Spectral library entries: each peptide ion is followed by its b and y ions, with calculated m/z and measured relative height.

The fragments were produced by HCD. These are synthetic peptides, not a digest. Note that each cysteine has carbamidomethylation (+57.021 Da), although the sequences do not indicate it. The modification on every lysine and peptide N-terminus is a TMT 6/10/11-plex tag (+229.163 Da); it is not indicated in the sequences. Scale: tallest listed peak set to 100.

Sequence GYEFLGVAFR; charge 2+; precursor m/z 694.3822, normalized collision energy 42
	175.119, 92 y1
	287.192, 31 b1
	322.187, 13 y2
	393.224, 13 y3
	450.255, 25 b2
	492.293, 5 y4
	549.314, 18 y5
	579.298, 87 b3
	662.398, 12 y6
	726.366, 85 b4
	809.467, 29 y7
	839.450, 33 b5
	896.472, 100 b6
	938.509, 10 y8
	995.540, 19 b7
	1066.577, 8 b8
	1101.573, 7 y9

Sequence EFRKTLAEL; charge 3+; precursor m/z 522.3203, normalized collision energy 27
	132.102, 15 y1
	261.145, 5 y2
	359.213, 43 b1
	603.874, 100 y8^2+
	652.908, 7 b7^2+
	717.429, 11 b8^2+

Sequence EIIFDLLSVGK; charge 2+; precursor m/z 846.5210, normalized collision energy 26
	359.213, 44 b1
	376.276, 26 y1
	433.297, 100 y2
	472.297, 53 b2
	532.366, 33 y3
	585.381, 68 b3
	619.398, 77 y4
	732.482, 59 y5
	960.593, 58 y7
	1073.644, 47 b7
	1107.661, 46 y8
	1160.676, 19 b8
	1220.745, 29 y9
	1259.745, 9 b9
	1316.766, 9 b10
	1333.829, 20 y10

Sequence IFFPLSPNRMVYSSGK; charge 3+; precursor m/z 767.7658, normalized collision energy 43
	343.254, 100 b1
	376.276, 28 y1
	433.297, 19 y2
	490.323, 80 b2
	520.329, 19 y3
	578.821, 3 y8^2+
	607.361, 31 y4
	637.391, 66 b3
	651.382, 4 b9^2+
	684.369, 4 y10^2+
	727.885, 4 y11^2+
	734.444, 5 b4
	770.425, 31 y5
	832.953, 18 y13^2+
	847.528, 13 b5
	869.493, 14 y6
	906.487, 8 y14^2+
	934.560, 13 b6
	980.022, 11 y15^2+
	1000.534, 7 y7
	1367.730, 2 y10
	1454.762, 2 y11

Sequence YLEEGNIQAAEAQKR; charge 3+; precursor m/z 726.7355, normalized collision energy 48
	175.119, 52 y1
	266.692, 1 y2^2+
	366.240, 18 y4^2+
	393.234, 100 b1
	466.280, 1 y6^2+
	501.798, 1 y7^2+
	506.318, 45 b2
	532.377, 4 y2
	635.360, 44 b3
	660.435, 2 y3
	731.473, 8 y4
	764.403, 20 b4
	821.424, 23 b5
	860.515, 2 y5
	931.552, 4 y6
	935.467, 28 b6
	1002.589, 5 y7
	1048.551, 3 b7
	1130.648, 2 y8
	1176.610, 1 b8

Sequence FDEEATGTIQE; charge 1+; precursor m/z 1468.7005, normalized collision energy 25
	276.119, 5 y2
	377.239, 14 b1
	389.203, 2 y3
	492.266, 68 b2
	547.272, 2 y5
	621.308, 32 b3
	648.320, 5 y6
	719.357, 4 y7
	750.351, 75 b4
	821.388, 91 b5
	848.400, 2 y8
	922.436, 86 b6
	977.442, 1 y9
	979.457, 33 b7
	1080.505, 86 b8
	1193.589, 100 b9
	1321.647, 69 b10

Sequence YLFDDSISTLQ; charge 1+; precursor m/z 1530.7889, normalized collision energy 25
	393.234, 15 b1
	448.240, 2 y4
	506.318, 20 b2
	653.386, 23 b3
	768.413, 63 b4
	883.440, 100 b5
	970.472, 43 b6
	1025.479, 2 y9
	1083.556, 83 b7
	1138.563, 3 y10
	1170.588, 39 b8
	1271.636, 44 b9
	1384.720, 77 b10

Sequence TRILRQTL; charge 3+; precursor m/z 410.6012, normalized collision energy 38
	132.102, 51 y1
	233.150, 25 y2
	244.163, 87 b2^2+
	300.705, 24 b3^2+
	331.218, 24 b1
	357.247, 56 b4^2+
	372.242, 3 y6^2+
	435.298, 100 b5^2+
	450.293, 10 y7^2+
	487.319, 5 b2
	517.309, 29 y4
	630.393, 27 y5
	713.487, 6 b4
	743.477, 14 y6

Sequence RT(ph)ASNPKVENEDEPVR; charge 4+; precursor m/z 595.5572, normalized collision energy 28
	175.119, 65 y1
	284.146, 82 b2^2+
	363.181, 41 b4^2+
	371.240, 40 y3
	420.202, 59 b5^2+
	431.908, 12 b7^3+
	464.930, 18 b8^3+
	500.283, 52 y4
	507.945, 24 b9^3+
	545.959, 15 b10^3+
	567.285, 9 b2
	581.302, 20 y13^3+
	588.973, 27 b11^3+
	615.310, 23 y5
	627.315, 100 b12^3+
	670.330, 42 b13^3+
	770.912, 87 y11^2+
	827.934, 50 y12^2+
	858.395, 15 y7
	871.450, 14 y13^2+
	906.968, 41 y14^2+

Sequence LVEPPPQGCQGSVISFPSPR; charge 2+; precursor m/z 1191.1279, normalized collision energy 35
	175.119, 3 y1
	272.172, 4 y2
	343.254, 69 b1
	359.204, 1 y3
	442.323, 57 b2
	456.257, 16 y4
	571.365, 100 b3
	603.325, 6 y5
	668.418, 20 b4
	690.357, 11 y6
	803.441, 7 y7
	808.896, 12 y15^2+
	857.422, 52 y16^2+
	902.509, 3 y8
	905.949, 37 y17^2+
	989.541, 4 y9
	1046.563, 9 y10
	1174.621, 5 y11
	1334.652, 5 y12
	1391.674, 16 y13
	1479.746, 1 b12
	1519.732, 4 y14
	1616.785, 24 y15
	1713.838, 27 y16
	1810.891, 74 y17
	1939.933, 8 y18

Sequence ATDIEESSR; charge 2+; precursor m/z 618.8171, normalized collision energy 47
	175.119, 56 y1
	262.151, 10 y2
	301.207, 17 b1
	349.183, 31 y3
	402.255, 6 b2
	478.226, 18 y4
	517.282, 100 b3
	607.268, 3 y5
	630.366, 30 b4
	720.352, 35 y6
	759.409, 26 b5
	835.379, 4 y7
	888.451, 5 b6
	936.427, 4 y8